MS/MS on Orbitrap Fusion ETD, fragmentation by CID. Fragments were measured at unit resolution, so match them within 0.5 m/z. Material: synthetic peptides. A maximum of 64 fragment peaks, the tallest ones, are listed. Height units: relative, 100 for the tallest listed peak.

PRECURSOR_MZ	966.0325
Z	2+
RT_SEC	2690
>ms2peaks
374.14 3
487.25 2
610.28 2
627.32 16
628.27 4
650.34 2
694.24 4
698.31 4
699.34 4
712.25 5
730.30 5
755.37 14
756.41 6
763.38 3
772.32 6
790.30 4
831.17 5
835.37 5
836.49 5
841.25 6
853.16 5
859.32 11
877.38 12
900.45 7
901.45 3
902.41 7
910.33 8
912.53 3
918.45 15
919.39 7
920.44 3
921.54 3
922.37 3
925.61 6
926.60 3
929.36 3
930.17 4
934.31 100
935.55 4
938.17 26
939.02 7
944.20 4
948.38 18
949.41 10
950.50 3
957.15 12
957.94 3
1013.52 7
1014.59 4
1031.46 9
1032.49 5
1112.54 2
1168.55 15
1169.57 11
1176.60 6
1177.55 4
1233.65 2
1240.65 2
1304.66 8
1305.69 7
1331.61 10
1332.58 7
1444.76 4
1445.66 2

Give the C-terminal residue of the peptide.
Arginine, symbol R.

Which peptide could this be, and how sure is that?
IIM[+15.9949]ILYHLYGAPIQNR (confidence 99%)

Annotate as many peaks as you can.
  374.14 b3
  487.25 b4
  610.28 y5-NH3
  627.32 y5
  628.27 y5 13C
  698.31 y6
  755.37 y7
  756.41 y7 13C
  763.38 b6
  918.45 y8
  919.39 y8 13C
  957.15 parent-H2O(2+)
  1013.52 b8
  1031.46 y9
  1032.49 y9 13C
  1168.55 y10
  1169.57 y10 13C
  1176.60 b9
  1177.55 b9 13C
  1233.65 b10
  1304.66 b11
  1305.69 b11 13C
  1331.61 y11
  1332.58 y11 13C
  1444.76 y12
  1445.66 y12 13C

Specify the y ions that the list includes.
y5, y6, y7, y8, y9, y10, y11 and y12.